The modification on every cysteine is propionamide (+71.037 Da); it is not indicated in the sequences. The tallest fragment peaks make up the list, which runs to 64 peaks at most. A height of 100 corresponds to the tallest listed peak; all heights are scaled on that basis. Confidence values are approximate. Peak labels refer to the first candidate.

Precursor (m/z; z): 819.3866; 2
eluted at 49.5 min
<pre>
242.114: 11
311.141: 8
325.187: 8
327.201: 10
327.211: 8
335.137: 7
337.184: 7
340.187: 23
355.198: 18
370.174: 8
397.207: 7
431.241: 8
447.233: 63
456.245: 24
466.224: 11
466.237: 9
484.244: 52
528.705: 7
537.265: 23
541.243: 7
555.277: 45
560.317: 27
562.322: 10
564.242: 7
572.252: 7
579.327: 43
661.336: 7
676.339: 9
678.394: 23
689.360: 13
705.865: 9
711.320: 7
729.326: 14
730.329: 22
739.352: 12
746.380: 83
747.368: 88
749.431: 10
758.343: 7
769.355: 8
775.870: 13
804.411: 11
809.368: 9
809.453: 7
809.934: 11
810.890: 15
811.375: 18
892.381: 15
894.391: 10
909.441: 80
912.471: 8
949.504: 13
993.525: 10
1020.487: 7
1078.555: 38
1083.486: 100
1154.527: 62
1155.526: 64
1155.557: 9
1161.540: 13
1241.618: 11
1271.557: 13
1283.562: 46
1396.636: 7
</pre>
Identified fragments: 447.233 is y4; 560.317 is y5 +L; 689.360 is y6 +E; 746.380 is y7 +G; 909.441 is y8 +Y; 1083.486 is y9 +C; 1154.527 is y10 +A; 1283.562 is y11 +E; 1396.636 is y12 +L; 747.368 is y13²⁺ +P; 775.870 is y14²⁺ +G; 242.114 is b3 +SGP; 355.198 is b4 +L; 484.244 is b5 +E; 555.277 is b6 +A; 729.326 is b7 +C; 892.381 is b8 +Y; 337.184 is b4-H2O; 466.224 is b5-H2O; 537.265 is b6-H2O; 711.320 is b7-H2O; 327.201 is a4; 456.245 is a5; 340.187 is internal-PLE; 397.207 is internal-GPLE; 1155.526 is y10 M+1
Putative peptide: SGPLEACYGELGQSR 99%
Mods: only the fixed ones; Calculated mass: 1636.7515 Da; Error: +4.3 ppm; Bond coverage: 11 of 14; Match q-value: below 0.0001; Protein: Myotubularin-related protein 10 (MTMR10, Q9NXD2); Position in protein: 701-715; Species: Homo sapiens; Observed mass: 1636.759 Da; Order not fixed by the main ion series: G12-R15

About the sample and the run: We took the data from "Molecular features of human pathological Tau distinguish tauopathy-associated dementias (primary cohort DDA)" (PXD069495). In terms of species, the sample is from Homo sapiens. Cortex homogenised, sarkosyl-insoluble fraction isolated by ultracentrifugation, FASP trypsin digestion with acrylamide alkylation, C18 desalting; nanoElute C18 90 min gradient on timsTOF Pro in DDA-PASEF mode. Recorded for this sample: material: cerebral cortex; clinical group: chronic traumatic encephalopathy; extract: sarkosyl-insoluble fraction. The enzyme used for digestion was trypsin. What were the spectra measured on? timsTOF Pro.